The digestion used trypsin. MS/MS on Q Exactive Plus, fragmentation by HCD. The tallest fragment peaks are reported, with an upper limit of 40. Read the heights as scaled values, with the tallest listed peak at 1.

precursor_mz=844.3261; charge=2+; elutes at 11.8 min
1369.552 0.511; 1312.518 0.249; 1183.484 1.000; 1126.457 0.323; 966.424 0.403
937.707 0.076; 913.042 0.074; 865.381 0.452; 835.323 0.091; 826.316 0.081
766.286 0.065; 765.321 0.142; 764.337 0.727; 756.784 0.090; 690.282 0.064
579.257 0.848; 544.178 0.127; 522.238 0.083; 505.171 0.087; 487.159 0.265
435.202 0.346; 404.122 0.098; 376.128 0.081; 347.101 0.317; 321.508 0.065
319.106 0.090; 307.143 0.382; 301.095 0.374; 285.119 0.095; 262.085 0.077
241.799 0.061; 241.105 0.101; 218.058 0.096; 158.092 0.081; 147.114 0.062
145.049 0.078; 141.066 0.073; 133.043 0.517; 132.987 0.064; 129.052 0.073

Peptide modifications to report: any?
Modified: yes (carbamidomethylation on C3, carbamidomethylation on C7 and carbamidomethylation on C16).

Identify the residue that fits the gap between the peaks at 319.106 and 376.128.
They sit 57.022 apart, and that matches glycine (G) (residue mass 57.021).

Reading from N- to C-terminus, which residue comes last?
It is lysine (K).

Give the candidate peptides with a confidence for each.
{"GTC(cam)GEGC(cam)TTGQGSGAC(cam)K": "very strong"}

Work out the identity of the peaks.
133.043 imm C(cam), 141.066 b2-H2O, 147.114 y1, 218.058 internal C(cam)G, 262.085 internal TC(cam), 301.095 b3-H2O, 307.143 y2, 319.106 b3, 347.101 internal C(cam)GE, 376.128 b4, 404.122 internal C(cam)GEG, 435.202 y4, 487.159 b5-H2O, 505.171 b5, 522.238 y5, 544.178 b6-H2O, 579.257 y6, 690.282 y7-NH3, 756.784 y15-NH3 2+, 764.337 y8, 835.323 precursor-H2O 2+, 865.381 y9, 966.424 y10, 1126.457 y11, 1183.484 y12, 1312.518 y13, 1369.552 y14

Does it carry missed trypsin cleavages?
No missed cleavages.

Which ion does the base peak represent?
The peak at m/z 1183.484 is the ion y12, which here means the last 12 residues (GCTTGQGSGACK), charge 1+.